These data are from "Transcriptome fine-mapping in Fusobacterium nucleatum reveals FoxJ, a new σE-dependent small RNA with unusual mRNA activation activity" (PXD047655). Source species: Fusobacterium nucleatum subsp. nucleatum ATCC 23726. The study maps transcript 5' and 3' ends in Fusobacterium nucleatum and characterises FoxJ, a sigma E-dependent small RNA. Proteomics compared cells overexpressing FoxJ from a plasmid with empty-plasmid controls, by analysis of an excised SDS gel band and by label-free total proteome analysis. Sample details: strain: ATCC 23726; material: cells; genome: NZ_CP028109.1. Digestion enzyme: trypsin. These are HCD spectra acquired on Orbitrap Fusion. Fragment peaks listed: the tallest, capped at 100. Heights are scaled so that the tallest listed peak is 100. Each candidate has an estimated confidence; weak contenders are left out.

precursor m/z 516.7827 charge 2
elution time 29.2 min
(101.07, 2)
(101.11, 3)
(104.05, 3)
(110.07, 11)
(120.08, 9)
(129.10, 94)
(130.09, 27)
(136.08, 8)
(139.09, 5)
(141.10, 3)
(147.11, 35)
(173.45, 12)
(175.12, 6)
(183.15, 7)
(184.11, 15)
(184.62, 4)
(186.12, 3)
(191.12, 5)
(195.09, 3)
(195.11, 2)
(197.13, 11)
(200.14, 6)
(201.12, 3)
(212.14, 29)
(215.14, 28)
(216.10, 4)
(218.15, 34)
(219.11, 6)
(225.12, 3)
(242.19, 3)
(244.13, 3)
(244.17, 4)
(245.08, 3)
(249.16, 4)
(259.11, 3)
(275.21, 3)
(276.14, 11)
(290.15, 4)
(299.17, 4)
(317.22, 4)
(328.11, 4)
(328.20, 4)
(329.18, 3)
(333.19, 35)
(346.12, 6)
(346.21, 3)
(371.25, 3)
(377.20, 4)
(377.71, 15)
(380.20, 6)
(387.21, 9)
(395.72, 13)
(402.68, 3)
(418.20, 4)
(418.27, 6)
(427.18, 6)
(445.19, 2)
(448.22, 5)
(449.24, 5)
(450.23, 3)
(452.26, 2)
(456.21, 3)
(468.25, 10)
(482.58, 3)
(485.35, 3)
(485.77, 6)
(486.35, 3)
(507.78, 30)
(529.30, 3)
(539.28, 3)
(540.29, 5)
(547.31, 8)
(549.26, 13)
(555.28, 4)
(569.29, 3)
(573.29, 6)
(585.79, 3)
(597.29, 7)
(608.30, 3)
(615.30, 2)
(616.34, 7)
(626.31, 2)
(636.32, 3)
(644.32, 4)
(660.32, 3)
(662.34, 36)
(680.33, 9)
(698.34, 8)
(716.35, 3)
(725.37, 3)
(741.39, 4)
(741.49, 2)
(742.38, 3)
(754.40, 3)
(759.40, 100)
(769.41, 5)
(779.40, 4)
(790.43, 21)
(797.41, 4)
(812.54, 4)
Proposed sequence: ELKDETVAK [0.99]
Modifications: none | Error: +0.9 ppm | Explained intensity: 46% | Backbone bonds with an ion: 8 of 8 | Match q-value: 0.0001 | Protein match: Late embryogenesis abundant protein (HMPREF0397_1451, D5RE16) | Protein positions: 24-32 | Taxon: Fusobacterium nucleatum | Observed mass: 1031.551 Da
Annotation: 101.11: K immonium, 129.10: y1-H2O, 130.09: y1-NH3, 147.11: y1, 200.14: y2-H2O, 201.12: y2-NH3, 215.14: a2, 218.15: y2, 225.12: b2-H2O, 317.22: y3, 328.11: internal-DET-H2O, 346.12: internal-DET, 387.21: y7-NH3++, 395.72: y7++, 418.27: y4, 445.19: internal-DETV, 452.26: y8++, 468.25: b4-H2O, 507.78: prec-H2O++, 529.30: y5-H2O, 547.31: y5, 597.29: b5-H2O, 615.30: b5, 644.32: y6-H2O, 662.34: y6, 698.34: b6-H2O, 716.35: b6, 790.43: y7, 797.41: b7-H2O